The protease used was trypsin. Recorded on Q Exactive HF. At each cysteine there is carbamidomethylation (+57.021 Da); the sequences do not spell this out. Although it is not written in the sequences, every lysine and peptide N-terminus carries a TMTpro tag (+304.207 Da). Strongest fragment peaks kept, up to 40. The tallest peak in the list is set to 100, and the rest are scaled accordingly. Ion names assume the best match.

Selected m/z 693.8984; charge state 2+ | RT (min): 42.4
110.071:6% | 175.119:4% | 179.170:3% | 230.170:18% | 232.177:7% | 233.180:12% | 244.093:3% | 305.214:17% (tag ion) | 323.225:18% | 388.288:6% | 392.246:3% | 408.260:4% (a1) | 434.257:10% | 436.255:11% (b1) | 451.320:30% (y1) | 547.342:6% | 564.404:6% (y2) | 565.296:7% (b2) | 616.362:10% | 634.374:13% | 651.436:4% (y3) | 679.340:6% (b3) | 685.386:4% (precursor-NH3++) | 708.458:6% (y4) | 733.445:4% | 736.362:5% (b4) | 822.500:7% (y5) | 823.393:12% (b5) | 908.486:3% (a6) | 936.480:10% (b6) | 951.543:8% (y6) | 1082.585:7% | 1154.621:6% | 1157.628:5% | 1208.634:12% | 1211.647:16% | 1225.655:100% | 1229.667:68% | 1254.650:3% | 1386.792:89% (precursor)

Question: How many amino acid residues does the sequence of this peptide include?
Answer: The peptide has 7 residues.

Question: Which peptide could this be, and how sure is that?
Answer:
#1 MENGSLK, confident, 99%

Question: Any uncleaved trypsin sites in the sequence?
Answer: No, none.